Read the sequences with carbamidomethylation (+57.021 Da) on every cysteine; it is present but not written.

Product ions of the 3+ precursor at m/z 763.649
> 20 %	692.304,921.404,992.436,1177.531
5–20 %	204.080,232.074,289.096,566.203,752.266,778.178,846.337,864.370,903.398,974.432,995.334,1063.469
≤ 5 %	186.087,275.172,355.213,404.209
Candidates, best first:
* CAGYNADCTVNAAGTACQEQK (0.99)
Modifications: only the fixed ones; Molecular formula: C89H141N29O36S3; Calculated monoisotopic mass: 2287.9256 Da; Cleavages seen: 11 of 20; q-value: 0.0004; Neutral mass: 2287.925 Da; Residues the ladder does not order: C1-A2, Y4-N5, A6-D7, C8-V10, G14-A16, C17-Q18, Q20-K21
Peak identities:
186.087 → internal-NA
204.080 → a2
232.074 → b2
275.172 → y2
289.096 → b3
404.209 → y3
566.203 → b5
692.304 → y5
752.266 → b7
903.398 → y8-H2O
921.404 → y8
974.432 → y9-H2O
992.436 → y9
995.334 → b9-H2O
1063.469 → y10
1177.531 → y11

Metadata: The analysed material came from Paramecium tetraurelia. Digestion protease: trypsin. MS instrument: timsTOF Pro 2.